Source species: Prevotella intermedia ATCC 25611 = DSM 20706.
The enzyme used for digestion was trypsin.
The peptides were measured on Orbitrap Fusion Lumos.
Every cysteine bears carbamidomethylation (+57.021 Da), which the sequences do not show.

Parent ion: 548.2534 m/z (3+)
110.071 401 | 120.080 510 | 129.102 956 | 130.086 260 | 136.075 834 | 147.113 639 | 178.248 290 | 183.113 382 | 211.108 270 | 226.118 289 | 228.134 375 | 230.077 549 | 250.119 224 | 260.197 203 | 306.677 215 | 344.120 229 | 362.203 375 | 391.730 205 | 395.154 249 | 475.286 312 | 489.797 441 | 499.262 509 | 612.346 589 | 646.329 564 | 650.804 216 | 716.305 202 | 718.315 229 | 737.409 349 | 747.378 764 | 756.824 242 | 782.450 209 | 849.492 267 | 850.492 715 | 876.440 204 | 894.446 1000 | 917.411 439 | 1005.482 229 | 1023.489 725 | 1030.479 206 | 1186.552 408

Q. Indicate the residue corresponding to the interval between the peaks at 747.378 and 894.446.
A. The two peaks differ by 147.068; this matches phenylalanine (F), residue mass 147.068.

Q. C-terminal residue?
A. K, lysine.

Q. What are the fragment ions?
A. 147.113: y1; 362.203: y4; 499.262: y5; 646.329: y6; 747.378: y7; 894.446: y8; 1023.489: y9; 1186.552: y10; 650.804: y11²⁺; 228.134: b2; 129.102: y1-H2O; 130.086: y1-NH3; 876.440: y8-H2O; 1005.482: y9-H2O; 756.824: y13-NH3²⁺; 211.108: b2-NH3; 230.077: int(ND); 344.120: int(NDN); 110.071: Imm-H; 120.080: Imm-F; 136.075: Imm-Y

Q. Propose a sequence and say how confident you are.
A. {"LNDNYEFTFHTGGK": 0.99}

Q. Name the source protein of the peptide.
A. Outer membrane protein beta-barrel domain-containing protein (D2S45_09390, A0A3R7XKD1), residues 829 to 842 (shared; other genes: 13).

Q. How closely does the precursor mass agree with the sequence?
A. Theory gives m/z 548.2547; the error is then -2.4 ppm.